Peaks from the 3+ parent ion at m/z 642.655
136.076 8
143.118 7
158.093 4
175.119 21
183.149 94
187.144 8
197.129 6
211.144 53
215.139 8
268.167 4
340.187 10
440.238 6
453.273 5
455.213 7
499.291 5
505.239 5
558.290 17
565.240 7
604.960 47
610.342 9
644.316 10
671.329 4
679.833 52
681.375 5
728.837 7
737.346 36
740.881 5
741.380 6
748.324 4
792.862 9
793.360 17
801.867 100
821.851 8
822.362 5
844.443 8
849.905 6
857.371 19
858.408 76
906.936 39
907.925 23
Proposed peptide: LPIEDAGDRDYAGLGHAR
ID confidence: 0.99
Not ruled out: n/a
Matched intensity: 83%
Bond coverage: 12 of 17
Protein match: Exodeoxyribonuclease III Xth (Pden_2372, A1B4L8)
Protein positions: 73-90
Observed mass: 1924.943 Da
Ion assignments: 136.08 [imm(Y)] | 158.09 [y1-NH3] | 175.12 [y1] | 183.15 [a2] | 211.14 [b2] | 340.19 [int. PIE] | 440.24 [y4] | 453.27 [b4] | 455.21 [int. PIED] | 558.29 [y10^2] | 604.96 [y17^3] | 610.34 [y6] | 644.32 [y12^2] | 679.83 [y13^2] | 681.38 [y7] | 728.84 [y14-NH3^2] | 737.35 [y14^2] | 792.86 [y15-H2O^2] | 793.36 [y15-H2O^2+i] | 801.87 [y15^2] | 844.44 [y8] | 858.41 [y16^2] | 906.94 [y17^2]

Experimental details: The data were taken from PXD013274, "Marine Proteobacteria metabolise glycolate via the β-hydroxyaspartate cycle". The sample analysed here came from Paracoccus denitrificans PD1222. Recorded for this sample: strain: PD1222; material: cells; time: mid-exponential phase; extract: SDS lysate, tryptic peptides (SP3). The protease used was trypsin. Data were collected on Q Exactive.